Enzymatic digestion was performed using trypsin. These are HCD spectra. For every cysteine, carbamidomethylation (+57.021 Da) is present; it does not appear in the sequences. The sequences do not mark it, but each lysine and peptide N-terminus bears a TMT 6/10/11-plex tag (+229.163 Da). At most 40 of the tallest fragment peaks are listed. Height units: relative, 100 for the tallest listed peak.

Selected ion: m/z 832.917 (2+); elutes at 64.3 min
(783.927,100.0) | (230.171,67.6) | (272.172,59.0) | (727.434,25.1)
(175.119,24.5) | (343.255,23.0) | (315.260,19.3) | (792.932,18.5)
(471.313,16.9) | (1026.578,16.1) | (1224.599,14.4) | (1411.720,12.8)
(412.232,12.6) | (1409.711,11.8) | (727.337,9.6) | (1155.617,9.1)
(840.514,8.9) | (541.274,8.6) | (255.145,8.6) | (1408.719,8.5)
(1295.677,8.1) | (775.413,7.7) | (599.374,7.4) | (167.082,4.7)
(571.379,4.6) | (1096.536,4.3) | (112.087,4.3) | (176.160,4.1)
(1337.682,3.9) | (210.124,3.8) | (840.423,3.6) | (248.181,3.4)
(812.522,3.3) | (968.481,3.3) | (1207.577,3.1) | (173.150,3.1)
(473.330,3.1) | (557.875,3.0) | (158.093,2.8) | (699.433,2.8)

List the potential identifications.
IQQQLGEEAS[+79.9663]PR - very strong

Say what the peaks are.
112.087: immonium R-17
158.093: y1-17
175.119: y1
230.171: tag ion
255.145: y2-17
272.172: y2
315.260: a1
343.255: b1
412.232: y4-98
471.313: b2
541.274: y5-98
571.379: a3
599.374: b3
699.433: a4
727.337: y7-98
727.434: b4
783.927: precursor-98^2+
812.522: a5
840.423: y8-98
840.514: b5
968.481: y9-98
1026.578: b7
1096.536: y10-98
1155.617: b8
1224.599: y11-98
1295.677: b10-98

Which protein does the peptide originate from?
Rho guanine nucleotide exchange factor 40 (Arhgef40, Q3UPH7), residues 950 to 961.

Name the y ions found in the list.
y1 and y2.

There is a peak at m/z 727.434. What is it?
At m/z 727.434: b4, corresponding to the first 4 residues (IQQQ), charge 1+.

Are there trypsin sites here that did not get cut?
Missed sites: 0.